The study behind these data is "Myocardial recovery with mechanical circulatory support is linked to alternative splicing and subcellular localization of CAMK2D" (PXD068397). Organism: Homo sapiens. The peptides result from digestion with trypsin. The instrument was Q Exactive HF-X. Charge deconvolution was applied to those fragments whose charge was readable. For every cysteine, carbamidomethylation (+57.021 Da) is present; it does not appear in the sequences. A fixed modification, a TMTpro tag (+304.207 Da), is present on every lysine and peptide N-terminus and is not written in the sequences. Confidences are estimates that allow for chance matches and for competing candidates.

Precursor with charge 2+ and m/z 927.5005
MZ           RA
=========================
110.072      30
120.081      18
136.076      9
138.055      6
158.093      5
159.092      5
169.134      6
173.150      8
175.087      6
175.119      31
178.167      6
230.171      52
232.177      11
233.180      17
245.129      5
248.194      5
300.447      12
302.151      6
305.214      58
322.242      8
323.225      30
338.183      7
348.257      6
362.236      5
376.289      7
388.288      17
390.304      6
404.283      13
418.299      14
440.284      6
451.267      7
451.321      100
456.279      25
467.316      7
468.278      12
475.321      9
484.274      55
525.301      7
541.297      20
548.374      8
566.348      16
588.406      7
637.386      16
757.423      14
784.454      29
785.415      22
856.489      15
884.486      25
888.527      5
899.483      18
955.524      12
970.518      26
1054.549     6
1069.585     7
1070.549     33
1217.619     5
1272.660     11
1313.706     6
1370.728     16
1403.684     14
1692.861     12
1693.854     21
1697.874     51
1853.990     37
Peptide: unassigned